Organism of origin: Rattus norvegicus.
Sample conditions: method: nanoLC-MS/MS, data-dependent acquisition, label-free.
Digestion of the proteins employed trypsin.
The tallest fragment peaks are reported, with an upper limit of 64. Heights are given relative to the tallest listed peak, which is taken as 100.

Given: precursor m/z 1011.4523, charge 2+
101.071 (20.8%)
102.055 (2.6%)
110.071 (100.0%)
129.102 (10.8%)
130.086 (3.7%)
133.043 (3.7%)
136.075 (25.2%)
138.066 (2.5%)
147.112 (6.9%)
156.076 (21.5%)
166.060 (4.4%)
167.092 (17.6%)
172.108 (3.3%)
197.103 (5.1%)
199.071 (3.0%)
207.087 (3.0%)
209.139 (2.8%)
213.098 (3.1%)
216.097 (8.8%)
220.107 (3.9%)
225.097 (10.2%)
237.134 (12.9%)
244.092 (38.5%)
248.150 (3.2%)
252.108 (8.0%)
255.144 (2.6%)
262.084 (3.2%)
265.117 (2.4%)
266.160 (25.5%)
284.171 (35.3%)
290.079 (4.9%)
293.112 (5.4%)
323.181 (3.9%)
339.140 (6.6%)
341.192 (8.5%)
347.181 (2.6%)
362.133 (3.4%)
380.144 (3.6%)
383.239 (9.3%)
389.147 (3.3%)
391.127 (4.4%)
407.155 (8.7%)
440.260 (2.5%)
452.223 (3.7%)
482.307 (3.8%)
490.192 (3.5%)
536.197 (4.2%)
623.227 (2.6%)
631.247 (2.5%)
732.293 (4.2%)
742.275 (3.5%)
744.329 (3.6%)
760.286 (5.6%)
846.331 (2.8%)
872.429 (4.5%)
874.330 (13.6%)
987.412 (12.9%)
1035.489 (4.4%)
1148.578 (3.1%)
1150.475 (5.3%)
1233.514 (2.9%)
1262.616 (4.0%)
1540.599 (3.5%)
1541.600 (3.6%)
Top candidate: [Carbamidomethyl]-ADYESHNLYTC[Carbamidomethyl]EVVHK (leaning, 70%); something else (doubtful, 30%)
Measured neutral mass: 2020.890 Da
Marked peaks:
101.071  a1
102.055  imm(E)
110.071  imm(H)
129.102  y1-H2O
130.086  y1-NH3
133.043  imm(C(cam))
136.075  imm(Y)
147.112  y1
197.103  int SH-CO
207.087  int SH-H2O
209.139  int VH-CO
216.097  a2
225.097  int SH
237.134  int VH
244.092  b2
252.108  int HN
262.084  int TC[Carbamidomethyl]
265.117  int YT
266.160  y2-H2O
284.171  y2
290.079  int C[Carbamidomethyl]E
293.112  int YE
339.140  int SHN
362.133  int YES-H2O
380.144  int YES
383.239  y3
389.147  b3-H2O
391.127  int TC[Carbamidomethyl]E
407.155  b3
452.223  int SHNL
482.307  y4
490.192  int TC[Carbamidomethyl]EV
536.197  b4
623.227  b5
732.293  a6
742.275  b6-H2O
760.286  b6
846.331  a7
872.429  y7
874.330  b7
987.412  b8
1035.489  y8
1148.578  y9
1150.475  b9
1233.514  b10-H2O
1262.616  y10
1540.599  b12
1541.600  b12+i